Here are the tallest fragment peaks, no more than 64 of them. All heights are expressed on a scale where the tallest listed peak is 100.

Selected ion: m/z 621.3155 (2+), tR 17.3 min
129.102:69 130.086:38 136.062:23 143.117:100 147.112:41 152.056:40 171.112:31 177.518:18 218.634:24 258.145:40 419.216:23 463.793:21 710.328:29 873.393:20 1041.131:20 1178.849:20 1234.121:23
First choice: GLSNNHSLGSQK
Posterior probability: 90%
Mods: none | Monoisotopic mass: 1240.6160 Da | Share of listed intensity explained: 60% | Cleavages seen: 4 of 11 | Protein match: LPS-assembly protein LptD (imp, B4F2H9) | Order not fixed by the main ion series: G1-L2, N4-S7, L8-Q11
Identified fragments:
a2+	143.117
y1-H2O+	129.102
y1+	147.112
b3+	258.145
y1-NH3+	130.086
b2+	171.112
b7+	710.328

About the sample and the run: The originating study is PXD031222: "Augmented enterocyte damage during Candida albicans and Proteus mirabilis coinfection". Species in the dataset: Candida albicans and Proteus mirabilis HI4320. Conditions of this sample: strain: HI4320; medium: KBM cell culture medium; treatment: none (unconditioned medium); time: 5 h. Peptides were generated by digestion with trypsin. Spectra were acquired on Q Exactive HF.